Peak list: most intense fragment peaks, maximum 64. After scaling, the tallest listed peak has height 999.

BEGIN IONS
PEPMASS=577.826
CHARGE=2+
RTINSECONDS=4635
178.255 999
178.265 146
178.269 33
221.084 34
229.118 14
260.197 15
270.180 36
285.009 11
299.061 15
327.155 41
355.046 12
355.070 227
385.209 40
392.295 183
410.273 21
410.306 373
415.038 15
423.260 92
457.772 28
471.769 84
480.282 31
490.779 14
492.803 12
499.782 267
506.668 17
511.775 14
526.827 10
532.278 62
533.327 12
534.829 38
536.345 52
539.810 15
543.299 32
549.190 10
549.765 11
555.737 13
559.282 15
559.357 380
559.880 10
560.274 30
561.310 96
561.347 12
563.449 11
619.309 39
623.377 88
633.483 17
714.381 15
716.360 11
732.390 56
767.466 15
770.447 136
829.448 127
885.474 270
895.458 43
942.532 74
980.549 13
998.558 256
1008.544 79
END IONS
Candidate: GVIDFSLYLK (99%)
Calculated monoisotopic mass: 1153.6383 Da
Explained intensity: 33%
Organism: Homo sapiens
Neutral mass: 1153.637 Da
Residues the ladder does not order: G1-V2
Peak identities:
mz,ion
260.197,y2
423.260,y3
536.345,y4
623.377,y5
770.447,y6
885.474,y7
998.558,y8
499.782,y8^2
270.180,b3
385.209,b4
532.278,b5
619.309,b6
732.390,b7
895.458,b8
1008.544,b9
980.549,y8-H2O
490.779,y8-H2O^2
714.381,b7-H2O

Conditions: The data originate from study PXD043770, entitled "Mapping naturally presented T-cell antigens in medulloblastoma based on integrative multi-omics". Organism(s): Homo sapiens. Sample details: material: brain tumor tissue; clinical group: medulloblastoma; extract: HLA class I immunoprecipitation (W6/32). The workflow contained no protease digestion step. Mass spectrometer Orbitrap Fusion Lumos, fragmentation CID.